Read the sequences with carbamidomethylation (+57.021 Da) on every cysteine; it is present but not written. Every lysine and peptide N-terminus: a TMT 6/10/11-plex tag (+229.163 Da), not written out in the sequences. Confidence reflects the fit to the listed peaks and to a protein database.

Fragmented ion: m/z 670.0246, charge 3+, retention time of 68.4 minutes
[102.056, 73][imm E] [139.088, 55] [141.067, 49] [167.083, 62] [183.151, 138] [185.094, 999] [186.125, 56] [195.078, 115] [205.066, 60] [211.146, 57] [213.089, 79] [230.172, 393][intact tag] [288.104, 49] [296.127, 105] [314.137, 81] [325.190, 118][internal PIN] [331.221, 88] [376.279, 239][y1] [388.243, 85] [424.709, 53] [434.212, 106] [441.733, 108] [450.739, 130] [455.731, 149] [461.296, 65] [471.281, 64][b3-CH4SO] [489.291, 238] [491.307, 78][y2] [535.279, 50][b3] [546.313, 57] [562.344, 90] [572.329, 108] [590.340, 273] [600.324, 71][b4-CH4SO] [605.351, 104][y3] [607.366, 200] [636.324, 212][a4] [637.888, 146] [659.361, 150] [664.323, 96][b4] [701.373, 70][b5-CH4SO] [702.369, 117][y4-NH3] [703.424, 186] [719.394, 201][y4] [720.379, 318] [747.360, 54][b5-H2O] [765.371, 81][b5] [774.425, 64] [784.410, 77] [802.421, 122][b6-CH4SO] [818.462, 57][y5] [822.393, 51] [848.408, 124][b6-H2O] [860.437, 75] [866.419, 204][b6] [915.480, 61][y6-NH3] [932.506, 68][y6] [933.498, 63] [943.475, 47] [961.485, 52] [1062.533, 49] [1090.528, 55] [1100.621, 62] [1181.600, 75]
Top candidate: M(ox)GTETTPINVNNDK
Assignment confidence: secure
Competing matches: none
PTMs: oxidation on M1
Calculated mass: 2007.0349 Da
Explained intensity: 34%
Bond coverage: 10 of 13
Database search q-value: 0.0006
Taxon: Desulfitobacterium hafniense
Cleavage: one end was not made by the enzyme
Order not fixed by the main ion series: M1-T3, P7-I8

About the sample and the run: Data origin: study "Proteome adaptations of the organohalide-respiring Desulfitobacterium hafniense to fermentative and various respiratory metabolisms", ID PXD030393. The material is from Desulfitobacterium hafniense DCB-2. Experimental condition: strain: DCB-2; material: cells; extract: OFF-Gel peptide fraction; fraction: 02. Proteins were digested with trypsin. Mass spectrometer: Orbitrap Fusion Lumos. Fragmentation method: HCD.